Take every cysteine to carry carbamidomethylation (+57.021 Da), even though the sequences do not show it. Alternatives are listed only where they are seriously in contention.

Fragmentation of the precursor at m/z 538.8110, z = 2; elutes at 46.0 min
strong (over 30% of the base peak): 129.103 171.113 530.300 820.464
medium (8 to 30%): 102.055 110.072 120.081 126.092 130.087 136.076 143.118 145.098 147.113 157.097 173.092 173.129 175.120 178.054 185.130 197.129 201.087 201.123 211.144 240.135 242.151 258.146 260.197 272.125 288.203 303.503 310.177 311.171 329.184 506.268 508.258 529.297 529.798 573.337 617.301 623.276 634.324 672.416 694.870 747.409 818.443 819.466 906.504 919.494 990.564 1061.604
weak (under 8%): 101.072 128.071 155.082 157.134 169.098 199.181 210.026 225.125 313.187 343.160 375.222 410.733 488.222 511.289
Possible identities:
- (ac)-KSFVGVELR (confidence 0.90)
Molecular formula: C49H81N13O14
Precursor error: +4.5 ppm
Share of listed intensity explained: 25%
Bonds covered: 5 of 8
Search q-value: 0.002
Observed mass: 1075.607 Da
Stretches of unproven order: F3-V4, G5-E7
Matched peaks: 175.120 y1; 288.203 y2; 573.337 y5; 819.466 y7; 906.504 y8; 171.113 b1; 258.146 b2; 240.135 b2-18; 143.118 a1; 530.300 prec-17^2; 102.055 immonium E; 120.081 immonium F

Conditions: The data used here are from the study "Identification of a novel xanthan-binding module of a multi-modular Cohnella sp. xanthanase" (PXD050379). The material is from Cohnella sp. Sample conditions: strain: 56 VKM B-36720; genome: JAZDQE000000000; material: culture supernatant (secretome); extract: in-gel tryptic digest. Digest: trypsin. Precursors were fragmented using HCD; instrument: Q Exactive HF.